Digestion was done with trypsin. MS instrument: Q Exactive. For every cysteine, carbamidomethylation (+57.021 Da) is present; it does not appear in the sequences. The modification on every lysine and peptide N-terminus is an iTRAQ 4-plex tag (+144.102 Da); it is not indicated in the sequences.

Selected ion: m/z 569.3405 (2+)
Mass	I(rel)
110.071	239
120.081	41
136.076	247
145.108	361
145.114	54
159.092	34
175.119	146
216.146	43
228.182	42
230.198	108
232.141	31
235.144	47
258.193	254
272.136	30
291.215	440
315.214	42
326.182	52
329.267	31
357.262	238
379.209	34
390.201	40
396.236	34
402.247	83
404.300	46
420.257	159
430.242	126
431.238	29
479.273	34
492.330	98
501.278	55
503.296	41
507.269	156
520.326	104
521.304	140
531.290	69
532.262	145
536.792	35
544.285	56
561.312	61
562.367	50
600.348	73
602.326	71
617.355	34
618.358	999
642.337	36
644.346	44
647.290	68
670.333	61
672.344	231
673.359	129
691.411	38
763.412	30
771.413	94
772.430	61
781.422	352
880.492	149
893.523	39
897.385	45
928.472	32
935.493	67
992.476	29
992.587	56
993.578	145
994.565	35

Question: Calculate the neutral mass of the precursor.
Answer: 1136.666 Da, found by subtracting 1.00728 from the m/z and multiplying the difference by 2.

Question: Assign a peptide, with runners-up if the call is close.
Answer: IVYPTEK
ID confidence: very high, 99%

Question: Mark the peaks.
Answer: immonium Y at 136.076 | intact tag at 145.108 | a1 at 230.198 | b1 at 258.193 | y1 at 291.215 | a2 at 329.267 | b2 at 357.262 | y2-H2O at 402.247 | y2 at 420.257 | a3 at 492.330 | y3-H2O at 503.296 | b3 at 520.326 | y3 at 521.304 | y4-H2O at 600.348 | y4 at 618.358 | y5-H2O at 763.412 | y5 at 781.422 | y6 at 880.492

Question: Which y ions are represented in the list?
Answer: y1, y2, y3, y4, y5 and y6.

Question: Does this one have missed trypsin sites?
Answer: Missed sites: 0.

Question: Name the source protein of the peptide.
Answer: LIM and SH3 domain protein 1 (Lasp1, Q61792), residues 11 to 17.

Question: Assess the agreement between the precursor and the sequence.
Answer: Error -1.8 ppm vs. calculated m/z 569.3415.